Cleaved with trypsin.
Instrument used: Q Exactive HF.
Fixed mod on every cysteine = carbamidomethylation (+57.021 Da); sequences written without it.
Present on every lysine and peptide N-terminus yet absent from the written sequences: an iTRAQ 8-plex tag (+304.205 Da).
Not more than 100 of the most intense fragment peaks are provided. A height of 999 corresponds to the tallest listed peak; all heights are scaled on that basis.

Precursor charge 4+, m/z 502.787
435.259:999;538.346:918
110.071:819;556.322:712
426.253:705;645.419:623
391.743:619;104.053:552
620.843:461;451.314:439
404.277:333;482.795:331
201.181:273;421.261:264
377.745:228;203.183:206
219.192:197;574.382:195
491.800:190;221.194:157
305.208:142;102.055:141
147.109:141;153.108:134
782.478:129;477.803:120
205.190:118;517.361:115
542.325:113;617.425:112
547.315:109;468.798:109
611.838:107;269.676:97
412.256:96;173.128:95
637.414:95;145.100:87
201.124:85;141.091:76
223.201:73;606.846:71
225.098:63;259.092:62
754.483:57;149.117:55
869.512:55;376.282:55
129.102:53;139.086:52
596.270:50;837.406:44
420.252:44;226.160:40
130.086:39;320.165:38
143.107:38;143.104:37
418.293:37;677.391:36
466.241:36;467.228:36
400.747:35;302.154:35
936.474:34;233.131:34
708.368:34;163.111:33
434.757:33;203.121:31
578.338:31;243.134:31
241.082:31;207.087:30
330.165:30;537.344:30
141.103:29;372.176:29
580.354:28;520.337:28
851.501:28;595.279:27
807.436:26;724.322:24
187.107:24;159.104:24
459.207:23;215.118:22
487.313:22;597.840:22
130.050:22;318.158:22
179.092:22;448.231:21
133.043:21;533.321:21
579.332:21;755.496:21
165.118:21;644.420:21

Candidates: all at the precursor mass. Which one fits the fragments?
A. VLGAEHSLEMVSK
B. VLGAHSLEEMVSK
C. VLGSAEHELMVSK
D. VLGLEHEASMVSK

B, that is, VLGAHSLEEMVSK. Count the b and y ions that match: 11 for A, 16 for B, 9 for C and 9 for D.

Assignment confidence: 0.99
Peak annotations: 102.055 (imm. E), 104.053 (imm. M), 110.071 (imm. H), 173.128 (SL-CO internal), 187.107 (VS internal), 201.124 (SL internal), 207.087 (HS-H2O internal), 225.098 (HS internal), 226.160 (y1++), 241.082 (EE-H2O internal), 243.134 (LE internal), 259.092 (EE internal), 269.676 (y2++), 305.208 (cleaved tag), 330.165 (SLE internal), 372.176 (LEE internal), 376.282 (a1+), 391.743 (b5++), 404.277 (b1+), 426.253 (b6-H2O++), 435.259 (b6++), 451.314 (y1+), 459.207 (SLEE internal), 482.795 (b7-H2O++), 491.800 (b7++), 517.361 (b2+), 520.337 (y2-H2O+), 538.346 (y2+), 547.315 (b8-H2O++), 556.322 (b8++), 574.382 (b3+), 611.838 (b9-H2O++), 617.425 (a4+), 620.843 (b9++), 637.414 (y3+), 645.419 (b4+), 754.483 (a5+), 782.478 (b5+), 851.501 (b6-H2O+), 869.512 (b6+)